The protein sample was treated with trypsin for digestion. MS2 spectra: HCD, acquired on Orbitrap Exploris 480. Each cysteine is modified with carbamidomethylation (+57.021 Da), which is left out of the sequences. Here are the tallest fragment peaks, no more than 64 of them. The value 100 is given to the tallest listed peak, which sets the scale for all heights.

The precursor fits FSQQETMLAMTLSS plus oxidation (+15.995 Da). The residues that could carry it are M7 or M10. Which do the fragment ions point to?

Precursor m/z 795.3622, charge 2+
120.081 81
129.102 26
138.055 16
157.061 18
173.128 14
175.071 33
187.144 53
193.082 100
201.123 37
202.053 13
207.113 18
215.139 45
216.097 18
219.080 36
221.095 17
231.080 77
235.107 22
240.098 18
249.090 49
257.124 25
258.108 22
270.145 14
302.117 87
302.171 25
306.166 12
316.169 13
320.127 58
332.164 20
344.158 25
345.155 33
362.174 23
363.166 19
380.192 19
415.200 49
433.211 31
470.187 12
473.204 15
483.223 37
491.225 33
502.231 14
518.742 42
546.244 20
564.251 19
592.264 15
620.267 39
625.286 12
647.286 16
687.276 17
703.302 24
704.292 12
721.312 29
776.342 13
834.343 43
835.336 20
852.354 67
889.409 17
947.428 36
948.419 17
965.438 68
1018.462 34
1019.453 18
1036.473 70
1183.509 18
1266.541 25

Ion(s) b7+ at 852.354, b8+ at 965.438 and b9+ at 1036.473: match for M10, no match for M7. The modified site is M10, giving FSQQETMLAM(ox)TLSS.

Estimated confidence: almost certain, 99%
Labelled peaks: {"193.082": "y2+", "306.166": "y3+", "625.286": "y6+", "235.107": "b2+", "363.166": "b3+", "491.225": "b4+", "620.267": "b5+", "721.312": "b6+", "852.354": "b7+", "965.438": "b8+", "1036.473": "b9+", "1183.509": "b10+", "175.071": "y2-H2O+", "345.155": "b3-H2O+", "703.302": "b6-H2O+", "704.292": "b6-NH3+", "834.343": "b7-H2O+", "835.336": "b7-NH3+", "947.428": "b8-H2O+", "948.419": "b8-NH3+", "1018.462": "b9-H2O+", "1019.453": "b9-NH3+", "1266.541": "b11-H2O+", "207.113": "a2+", "173.128": "LS-CO internal", "187.144": "TL-CO internal", "201.123": "LS internal", "215.139": "TL internal", "216.097": "SQ internal", "219.080": "AM(ox) internal", "221.095": "M(ox)T-CO internal", "231.080": "M(ox)T-H2O internal", "240.098": "QE-H2O internal", "249.090": "M(ox)T internal", "257.124": "QQ internal", "258.108": "QE internal", "302.117": "AM(ox)T-H2O internal", "302.171": "TLS internal", "316.169": "MLA internal", "320.127": "AM(ox)T internal", "332.164": "LAM(ox) internal", "344.158": "SQQ internal", "362.174": "M(ox)TL internal", "433.211": "LAM(ox)T internal", "120.081": "immonium F"}